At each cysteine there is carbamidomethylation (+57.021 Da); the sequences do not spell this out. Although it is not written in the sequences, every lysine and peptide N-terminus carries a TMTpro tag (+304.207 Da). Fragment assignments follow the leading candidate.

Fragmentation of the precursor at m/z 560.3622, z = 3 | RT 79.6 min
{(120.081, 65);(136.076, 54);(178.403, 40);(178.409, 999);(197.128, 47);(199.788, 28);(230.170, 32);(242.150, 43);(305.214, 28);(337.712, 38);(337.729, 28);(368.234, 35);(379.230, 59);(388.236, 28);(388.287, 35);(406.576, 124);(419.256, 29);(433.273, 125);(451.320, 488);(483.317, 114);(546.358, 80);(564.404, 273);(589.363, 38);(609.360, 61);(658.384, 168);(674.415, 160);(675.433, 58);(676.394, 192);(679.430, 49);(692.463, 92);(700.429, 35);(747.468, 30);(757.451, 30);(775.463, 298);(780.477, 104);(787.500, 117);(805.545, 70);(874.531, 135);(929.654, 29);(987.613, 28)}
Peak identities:
m/z 242.150: internal-LQ
m/z 305.214: cleaved tag
m/z 419.256: b1
m/z 451.320: y1
m/z 564.404: y2
m/z 589.363: b3
m/z 658.384: b4-18
m/z 675.433: y3-17
m/z 676.394: b4
m/z 692.463: y3
m/z 747.468: a5
m/z 757.451: b5-18
m/z 775.463: b5
m/z 805.545: y4
m/z 874.531: b6
m/z 987.613: b7
Suggested sequence: NLGSVVLQLK - almost certain
Modifications: only the fixed ones
Elemental formula: C64[13C]14H137N15[15N]4O20
Calculated monoisotopic mass: 1678.0638 Da
Precursor error: +0.6 ppm
Backbone bonds with an ion: 8 of 9
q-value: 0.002
Source protein: ATP-dependent RNA helicase DHX15 (DHX15, O43143)

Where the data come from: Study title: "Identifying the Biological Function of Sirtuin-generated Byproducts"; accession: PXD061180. The sample comes from Homo sapiens. Proteolysis was carried out with trypsin. Measured on Orbitrap Fusion Lumos (HCD).